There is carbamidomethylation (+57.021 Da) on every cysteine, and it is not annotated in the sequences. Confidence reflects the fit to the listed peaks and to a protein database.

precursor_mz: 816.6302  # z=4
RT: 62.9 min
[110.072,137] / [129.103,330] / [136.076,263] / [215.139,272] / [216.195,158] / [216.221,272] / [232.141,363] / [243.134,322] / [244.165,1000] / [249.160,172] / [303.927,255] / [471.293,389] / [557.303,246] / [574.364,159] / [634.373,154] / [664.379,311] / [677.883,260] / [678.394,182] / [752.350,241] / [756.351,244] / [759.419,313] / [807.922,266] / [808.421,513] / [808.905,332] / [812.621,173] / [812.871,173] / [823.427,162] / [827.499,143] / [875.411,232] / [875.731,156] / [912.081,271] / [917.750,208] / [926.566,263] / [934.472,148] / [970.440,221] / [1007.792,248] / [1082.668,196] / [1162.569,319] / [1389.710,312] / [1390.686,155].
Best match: IENGVQACHPTGCGHCLANGGLHYVTLDGR (possible, 60%)
Observed mass: 3262.492 Da
Identified fragments: H immonium (110.072), Y immonium (136.076), a2 (215.139), y2 (232.141), b2 (243.134), y21^3 (752.350), y7 (823.427), y25^3 (917.750), y28^3 (1007.792)
Likely interfering peptide: DYSGQGVVKLDVQPK/2 at m/z 816.94, with y2 (244.165), y4 (471.293), y7 (827.499), y8 (926.566), b11 (1162.569), b13 (1389.710)

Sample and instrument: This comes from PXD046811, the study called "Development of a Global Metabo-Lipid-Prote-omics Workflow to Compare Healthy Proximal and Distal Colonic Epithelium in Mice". Biological source: Mus musculus. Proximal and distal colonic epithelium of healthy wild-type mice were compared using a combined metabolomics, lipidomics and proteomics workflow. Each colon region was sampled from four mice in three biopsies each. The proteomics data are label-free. The sample: genotype: wild type; health: healthy. Proteolytic enzyme: trypsin. Peptides were fragmented with HCD and the spectra were recorded on Q Exactive HF-X.